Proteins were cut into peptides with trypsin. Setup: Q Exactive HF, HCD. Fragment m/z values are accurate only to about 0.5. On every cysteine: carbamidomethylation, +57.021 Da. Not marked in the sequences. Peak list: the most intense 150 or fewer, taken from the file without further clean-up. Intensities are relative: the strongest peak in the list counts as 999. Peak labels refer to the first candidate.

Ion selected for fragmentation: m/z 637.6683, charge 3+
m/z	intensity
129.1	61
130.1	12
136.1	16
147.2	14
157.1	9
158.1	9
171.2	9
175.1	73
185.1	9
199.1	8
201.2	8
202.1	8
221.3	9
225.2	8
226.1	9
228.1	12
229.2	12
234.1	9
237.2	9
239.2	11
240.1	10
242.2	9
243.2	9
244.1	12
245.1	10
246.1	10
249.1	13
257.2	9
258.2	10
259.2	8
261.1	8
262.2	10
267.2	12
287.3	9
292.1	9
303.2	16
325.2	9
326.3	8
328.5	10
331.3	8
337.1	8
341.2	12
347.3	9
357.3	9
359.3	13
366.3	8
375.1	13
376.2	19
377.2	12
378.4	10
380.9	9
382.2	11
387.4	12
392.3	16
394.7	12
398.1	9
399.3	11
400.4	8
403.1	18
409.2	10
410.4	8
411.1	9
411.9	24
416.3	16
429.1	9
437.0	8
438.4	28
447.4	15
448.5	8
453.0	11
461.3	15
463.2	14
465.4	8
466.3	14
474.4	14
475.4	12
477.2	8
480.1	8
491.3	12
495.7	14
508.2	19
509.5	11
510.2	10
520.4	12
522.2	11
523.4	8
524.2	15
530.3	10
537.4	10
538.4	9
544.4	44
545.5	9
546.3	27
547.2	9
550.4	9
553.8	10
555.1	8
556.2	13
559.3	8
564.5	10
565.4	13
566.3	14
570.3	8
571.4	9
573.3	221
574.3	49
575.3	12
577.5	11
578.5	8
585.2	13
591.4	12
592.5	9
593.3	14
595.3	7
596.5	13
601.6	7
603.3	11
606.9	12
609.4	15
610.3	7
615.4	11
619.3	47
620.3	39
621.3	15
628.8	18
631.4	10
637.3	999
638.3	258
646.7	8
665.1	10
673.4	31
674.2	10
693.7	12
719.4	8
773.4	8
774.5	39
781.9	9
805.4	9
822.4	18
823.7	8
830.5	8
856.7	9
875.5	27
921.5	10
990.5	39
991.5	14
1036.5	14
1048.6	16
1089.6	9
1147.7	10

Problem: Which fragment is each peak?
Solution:
y1 +R	175.1
y2 +K	303.2
y3 +L	416.3
y4 +Q	544.4
y5 +E	673.4
y6 +T	774.5
y7 +T	875.5
y7++	438.4
y8 +D	990.5
y9 +V	1089.6
b4	466.3
b7 +VQE	822.4
b7++	411.9
b8 +V	921.5
b9 +D	1036.5
y4 isotope	545.5
y5 isotope	674.2
y8 isotope	991.5

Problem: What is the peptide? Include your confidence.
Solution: AKEHVQEVDTTEQLKR
Reliability: 99%

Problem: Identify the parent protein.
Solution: Myelin regulatory factor (MYRF, Q9Y2G1), residues 591 to 606.

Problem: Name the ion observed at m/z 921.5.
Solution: The m/z 921.5 peak is b8, meaning the first 8 residues (AKEHVQEV), charge 1+.

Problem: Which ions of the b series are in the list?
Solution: b4, b7, b8 and b9.

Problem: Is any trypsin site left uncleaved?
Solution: Number missed: 2, directly after K2 and K15.